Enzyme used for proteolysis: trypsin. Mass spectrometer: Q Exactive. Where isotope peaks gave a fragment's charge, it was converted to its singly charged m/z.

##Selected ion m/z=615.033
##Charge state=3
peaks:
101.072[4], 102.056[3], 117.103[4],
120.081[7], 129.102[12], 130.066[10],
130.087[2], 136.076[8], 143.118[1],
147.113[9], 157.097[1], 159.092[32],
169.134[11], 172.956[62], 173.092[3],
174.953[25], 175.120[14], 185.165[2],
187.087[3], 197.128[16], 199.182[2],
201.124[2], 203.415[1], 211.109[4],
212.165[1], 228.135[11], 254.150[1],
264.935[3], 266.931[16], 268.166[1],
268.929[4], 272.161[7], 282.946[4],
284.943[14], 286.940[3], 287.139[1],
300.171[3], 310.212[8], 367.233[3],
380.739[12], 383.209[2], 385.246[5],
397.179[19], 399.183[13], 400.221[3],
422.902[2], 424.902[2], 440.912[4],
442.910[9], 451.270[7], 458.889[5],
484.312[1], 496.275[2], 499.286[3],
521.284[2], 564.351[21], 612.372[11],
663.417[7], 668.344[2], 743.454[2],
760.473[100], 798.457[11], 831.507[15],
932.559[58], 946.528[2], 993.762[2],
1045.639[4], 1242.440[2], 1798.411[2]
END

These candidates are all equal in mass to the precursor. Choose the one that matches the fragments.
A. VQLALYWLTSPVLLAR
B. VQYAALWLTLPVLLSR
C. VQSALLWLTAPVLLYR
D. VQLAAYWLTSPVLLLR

C = VQSALLWLTAPVLLYR.

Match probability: 0.99
Fragment ions: 175.12 (y1), 451.27 (y3), 564.35 (y4), 663.42 (y5), 760.47 (y6), 380.74 (y6++), 831.51 (y7), 932.56 (y8), 1045.64 (y9), 228.14 (b2), 499.29 (b5), 612.37 (b6), 798.46 (b7), 743.45 (y6-NH3), 211.11 (b2-NH3), 169.13 (internal PV-CO), 173.09 (internal TA), 197.13 (internal PV), 254.15 (internal SAL-H2O), 268.17 (internal APV), 272.16 (internal SAL), 300.17 (internal LW), 310.21 (internal PVL), 385.25 (internal SALL), 400.22 (internal QSAL), 101.07 (immonium Q), 136.08 (immonium Y), 159.09 (immonium W)